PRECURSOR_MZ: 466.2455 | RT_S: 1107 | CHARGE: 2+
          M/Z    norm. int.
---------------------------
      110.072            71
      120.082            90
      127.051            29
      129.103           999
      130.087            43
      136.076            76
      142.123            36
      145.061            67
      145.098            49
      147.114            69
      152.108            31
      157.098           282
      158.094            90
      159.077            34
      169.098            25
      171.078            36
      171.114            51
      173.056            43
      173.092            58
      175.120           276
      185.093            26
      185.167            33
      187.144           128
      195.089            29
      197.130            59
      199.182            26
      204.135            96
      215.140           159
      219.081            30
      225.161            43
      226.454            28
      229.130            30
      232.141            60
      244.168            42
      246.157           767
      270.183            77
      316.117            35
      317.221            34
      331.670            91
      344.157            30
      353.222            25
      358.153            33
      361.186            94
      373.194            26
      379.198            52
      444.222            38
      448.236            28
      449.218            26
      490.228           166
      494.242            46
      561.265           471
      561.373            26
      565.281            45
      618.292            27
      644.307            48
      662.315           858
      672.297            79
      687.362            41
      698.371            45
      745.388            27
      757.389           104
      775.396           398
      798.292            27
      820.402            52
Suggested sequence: GVITAEDAR
P(correct): 50%
Alternative assignments: GVLTAEDAR (prob. 50%)
These differ only by I and L, which have the same mass.
Observed mass: 930.476 Da
Annotated peaks, taking the likeliest candidate: 175.120: y1, 246.157: y2, 361.186: y3, 490.228: y4, 561.265: y5, 662.315: y6, 775.396: y7, 157.098: b2, 270.183: b3, 158.094: y1-NH3, 229.130: y2-NH3, 344.157: y3-NH3, 644.307: y6-H2O, 757.389: y7-H2O, 379.198: y7-H2O++, 353.222: b4-H2O, 129.103: a2, 145.098: int. TA-CO, 173.092: int. TA, 187.144: int. IT-CO, 197.130: int. IT-H2O, 215.140: int. IT, 316.117: int. AED

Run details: Enzymatic digestion was performed using trypsin. Fragmented using HCD.